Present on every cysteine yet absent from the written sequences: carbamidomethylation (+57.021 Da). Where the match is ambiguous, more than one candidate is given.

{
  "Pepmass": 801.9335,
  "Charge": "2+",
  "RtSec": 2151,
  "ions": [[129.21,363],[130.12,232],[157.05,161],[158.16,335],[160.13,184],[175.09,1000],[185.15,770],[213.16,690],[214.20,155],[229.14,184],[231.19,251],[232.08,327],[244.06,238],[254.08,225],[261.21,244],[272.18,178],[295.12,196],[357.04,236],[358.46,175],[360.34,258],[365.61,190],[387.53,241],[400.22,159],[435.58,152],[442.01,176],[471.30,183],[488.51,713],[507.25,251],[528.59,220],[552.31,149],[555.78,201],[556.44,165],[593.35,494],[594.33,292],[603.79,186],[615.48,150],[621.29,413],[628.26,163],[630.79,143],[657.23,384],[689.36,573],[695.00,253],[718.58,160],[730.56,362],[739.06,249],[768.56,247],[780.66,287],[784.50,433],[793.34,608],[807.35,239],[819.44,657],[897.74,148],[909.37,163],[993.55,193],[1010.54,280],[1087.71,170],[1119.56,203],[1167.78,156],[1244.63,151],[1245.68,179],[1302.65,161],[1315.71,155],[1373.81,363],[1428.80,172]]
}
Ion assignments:
175.09 y1
185.15 a2
488.51 y8 2+
213.16 b2
819.44 y7
793.34 p-H2O 2+
593.35 y5
784.50 b8
1010.54 b10
993.55 b10-NH3
603.79 y10 2+
471.30 a6
1245.68 y11-NH3
1428.80 b14
628.26 b7
157.05 y1-H2O
1302.65 y12-NH3
1315.71 b13
1244.63 b12
Peptide matches:
1. LVAGGTERPEAYALR (confidence 0.99)
Molecular formula: C70H115N21O22 | Share of listed intensity explained: 41% | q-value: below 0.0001 | Protein match: Exodeoxyribonuclease III Xth (MSMEI_1617, I7G647) | Protein positions: 246-260 | Species: Mycolicibacterium smegmatis | Measured neutral mass: 1601.852 Da | Residues the ladder does not order: L1-V2, A3-G5, T6-E7, P9-E10, A11-Y12

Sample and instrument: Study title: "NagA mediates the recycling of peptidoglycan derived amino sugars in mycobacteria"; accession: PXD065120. Sample from Mycolicibacterium smegmatis. Experimental condition: material: whole cells; medium: Middlebrook 7H9; time: mid-exponential phase (OD600 0.8); genotype: wild type. Proteins were digested with trypsin. For these measurements the instrument was Orbitrap Fusion. MS2 resolution: low (0.5 m/z tolerance).